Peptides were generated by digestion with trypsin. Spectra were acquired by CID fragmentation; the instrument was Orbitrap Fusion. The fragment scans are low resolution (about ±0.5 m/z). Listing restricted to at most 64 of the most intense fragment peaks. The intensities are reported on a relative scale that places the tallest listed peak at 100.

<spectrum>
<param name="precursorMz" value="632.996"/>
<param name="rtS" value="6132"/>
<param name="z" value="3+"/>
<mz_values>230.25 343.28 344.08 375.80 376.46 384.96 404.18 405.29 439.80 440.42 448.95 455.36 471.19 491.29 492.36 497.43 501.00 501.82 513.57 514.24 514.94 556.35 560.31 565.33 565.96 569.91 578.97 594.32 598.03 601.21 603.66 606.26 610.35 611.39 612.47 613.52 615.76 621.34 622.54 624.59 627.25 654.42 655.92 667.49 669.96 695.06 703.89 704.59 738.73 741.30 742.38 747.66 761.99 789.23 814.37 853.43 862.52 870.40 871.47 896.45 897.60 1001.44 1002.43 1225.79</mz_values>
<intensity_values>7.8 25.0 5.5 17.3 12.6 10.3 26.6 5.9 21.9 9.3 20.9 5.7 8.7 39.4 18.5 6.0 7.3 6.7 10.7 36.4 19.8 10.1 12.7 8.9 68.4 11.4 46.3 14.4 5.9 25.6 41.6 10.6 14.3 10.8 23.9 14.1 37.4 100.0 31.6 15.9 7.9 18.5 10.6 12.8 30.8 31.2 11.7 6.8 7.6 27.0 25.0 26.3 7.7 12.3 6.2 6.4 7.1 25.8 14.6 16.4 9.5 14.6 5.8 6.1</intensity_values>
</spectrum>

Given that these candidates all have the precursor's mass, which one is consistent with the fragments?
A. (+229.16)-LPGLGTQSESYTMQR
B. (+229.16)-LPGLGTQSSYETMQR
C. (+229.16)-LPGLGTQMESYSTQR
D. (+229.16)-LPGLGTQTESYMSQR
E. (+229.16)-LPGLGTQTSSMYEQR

C: (+229.16)-LPGLGTQMESYSTQR.

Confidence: 0.99
Annotated peaks: 343.28 b1, 384.96 b6^2, 404.18 y3, 405.29 y3 isotope, 439.80 b7-H2O^2, 440.42 b2, 448.95 b7^2, 491.29 y4, 497.43 b3, 514.24 b8^2, 556.35 y9-H2O^2, 565.33 y9^2, 569.91 b9-H2O^2, 578.97 b9^2, 610.35 b4, 615.76 y10^2, 627.25 p-H2O^3, 654.42 y5, 667.49 b5, 695.06 b11-H2O^2, 703.89 b11^2, 741.30 y6, 747.66 b12^2, 870.40 y7, 871.47 y7 isotope, 896.45 b7, 897.60 b7 isotope, 1001.44 y8, 1002.43 y8 isotope, 1225.79 b10-H2O